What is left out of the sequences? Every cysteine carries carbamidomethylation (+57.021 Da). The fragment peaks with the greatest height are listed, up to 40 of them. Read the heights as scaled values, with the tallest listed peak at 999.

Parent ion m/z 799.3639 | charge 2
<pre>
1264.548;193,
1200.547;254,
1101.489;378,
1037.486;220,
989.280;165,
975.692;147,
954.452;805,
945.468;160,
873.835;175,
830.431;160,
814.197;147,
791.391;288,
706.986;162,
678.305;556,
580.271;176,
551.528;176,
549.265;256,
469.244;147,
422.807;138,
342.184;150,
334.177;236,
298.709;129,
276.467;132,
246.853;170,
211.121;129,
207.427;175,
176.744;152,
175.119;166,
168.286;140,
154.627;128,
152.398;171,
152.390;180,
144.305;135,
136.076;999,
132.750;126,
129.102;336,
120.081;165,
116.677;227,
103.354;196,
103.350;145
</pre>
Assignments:
175.119,y1 +R
549.265,y5
678.305,y6 +E
791.391,y7 +I
954.452,y8 +Y
1101.489,y9 +M[Oxidation]
1264.548,y10 +Y
334.177,b3 +LGY
1037.486,y9-CH4SO
1200.547,y10-CH4SO
136.076,imm(Y)
Match: LGYYM[Oxidation]YIESSSP[Oxidation]R
Estimated confidence: moderate
Also possible: none close
Neutral mass: 1596.713 Da

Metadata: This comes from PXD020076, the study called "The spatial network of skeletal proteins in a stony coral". The sample was taken from Stylophora pistillata. Conditions of this sample: material: skeleton (cleaned skeletal powder); treatment: BS3 cross-linking; extract: EDTA-soluble skeletal organic matrix. Enzyme: trypsin. Instrument | Q Exactive HF.